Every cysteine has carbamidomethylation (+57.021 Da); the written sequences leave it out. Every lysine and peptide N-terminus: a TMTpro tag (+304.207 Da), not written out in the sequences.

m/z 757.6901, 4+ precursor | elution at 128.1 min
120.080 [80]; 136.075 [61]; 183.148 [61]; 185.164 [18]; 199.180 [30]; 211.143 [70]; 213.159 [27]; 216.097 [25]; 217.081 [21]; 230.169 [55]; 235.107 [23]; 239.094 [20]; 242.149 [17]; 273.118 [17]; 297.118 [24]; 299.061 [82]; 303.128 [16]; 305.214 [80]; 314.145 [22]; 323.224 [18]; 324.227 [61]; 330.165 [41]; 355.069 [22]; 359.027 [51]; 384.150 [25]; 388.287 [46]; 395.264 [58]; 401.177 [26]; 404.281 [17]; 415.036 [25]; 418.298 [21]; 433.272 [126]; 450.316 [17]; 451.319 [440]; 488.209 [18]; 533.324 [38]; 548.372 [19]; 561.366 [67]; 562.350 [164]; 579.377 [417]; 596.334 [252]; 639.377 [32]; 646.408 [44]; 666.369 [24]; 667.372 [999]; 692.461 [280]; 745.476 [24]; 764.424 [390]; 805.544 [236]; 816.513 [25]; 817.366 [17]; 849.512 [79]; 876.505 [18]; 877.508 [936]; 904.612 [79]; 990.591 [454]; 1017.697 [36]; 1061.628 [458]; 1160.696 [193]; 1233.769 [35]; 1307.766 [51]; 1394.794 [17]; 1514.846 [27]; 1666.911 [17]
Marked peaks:
mz,ion
120.080,imm(F)
136.075,imm(Y)
183.148,internal PL-CO
185.164,internal LV-CO
211.143,internal PL
213.159,internal LV
216.097,internal SQ
217.081,internal SE
235.107,internal YA
242.149,internal LQ
273.118,internal SQG
303.128,internal SSQ
305.214,whole tag
314.145,internal QGQ
324.227,internal PLL
330.165,internal SEL
395.264,internal APLL
401.177,internal SQGQ
433.272,b1
451.319,y1
561.366,y2-H2O
562.350,y2-NH3
579.377,y2
596.334,b2
639.377,a3
667.372,b3
692.461,y3
764.424,b4
805.544,y4
849.512,a5
877.508,b5
904.612,y5
990.591,b6
1017.697,y6
1061.628,b7
1160.696,b8
1233.769,y8
1307.766,b9
1394.794,b10
1666.911,b13
Putative peptide: QYAPLLAVFSSQGQSELVLLQK (prob. 0.99)
Monoisotopic mass: 3026.7302 Da | Precursor error: +0.4 ppm | Matched intensity: 90% | From protein: eIF5-mimic protein 1 (Bzw2, Q91VK1) | Residues whose order the peaks leave open: S11-G13, S15-E16

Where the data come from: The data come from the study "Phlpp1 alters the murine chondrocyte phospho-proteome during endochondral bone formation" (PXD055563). Taxonomy: Mus musculus. Experimental condition: material: chondrocytes; extract: total protein (unenriched); fraction: 10. Digestion: trypsin. Instrument: Orbitrap Fusion Lumos.